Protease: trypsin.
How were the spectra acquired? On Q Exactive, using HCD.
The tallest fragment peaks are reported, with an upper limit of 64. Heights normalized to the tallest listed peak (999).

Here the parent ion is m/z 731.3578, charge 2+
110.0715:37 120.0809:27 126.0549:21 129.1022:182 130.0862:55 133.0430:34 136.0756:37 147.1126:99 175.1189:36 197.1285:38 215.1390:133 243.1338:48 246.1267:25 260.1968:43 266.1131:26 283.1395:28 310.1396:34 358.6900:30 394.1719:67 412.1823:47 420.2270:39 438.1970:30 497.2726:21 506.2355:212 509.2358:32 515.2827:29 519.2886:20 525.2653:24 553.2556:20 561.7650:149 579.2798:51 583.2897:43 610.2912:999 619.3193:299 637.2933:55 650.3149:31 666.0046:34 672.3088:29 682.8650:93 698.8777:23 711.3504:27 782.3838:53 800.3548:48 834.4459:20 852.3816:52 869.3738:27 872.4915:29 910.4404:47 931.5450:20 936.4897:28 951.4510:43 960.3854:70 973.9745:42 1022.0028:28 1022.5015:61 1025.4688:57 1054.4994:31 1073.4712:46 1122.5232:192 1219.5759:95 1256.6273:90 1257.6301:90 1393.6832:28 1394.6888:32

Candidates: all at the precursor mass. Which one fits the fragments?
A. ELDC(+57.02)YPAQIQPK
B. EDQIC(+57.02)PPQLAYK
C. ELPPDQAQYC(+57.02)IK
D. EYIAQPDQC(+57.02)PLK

Candidate C. Count the b and y ions that match: 4 for A, 1 for B, 13 for C and 2 for D.

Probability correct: 0.99
Interpreted peaks: [(147.1126, "y1"), (260.1968, "y2"), (420.2270, "y3"), (583.2897, "y4"), (711.3504, "y5"), (782.3838, "y6"), (910.4404, "y7"), (1025.4688, "y8"), (1122.5232, "y9"), (561.7650, "y9^2"), (1219.5759, "y10"), (610.2912, "y10^2"), (243.1338, "b2"), (129.1022, "y1-18"), (130.0862, "y1-17"), (553.2556, "y9-17^2"), (215.1390, "a2"), (310.1396, "int(PPD)"), (412.1823, "int(PDQA)"), (438.1970, "int(PPDQ)"), (509.2358, "int(PPDQA)"), (637.2933, "int(PPDQAQ)"), (133.0430, "imm. C(cam)"), (136.0756, "imm. Y")]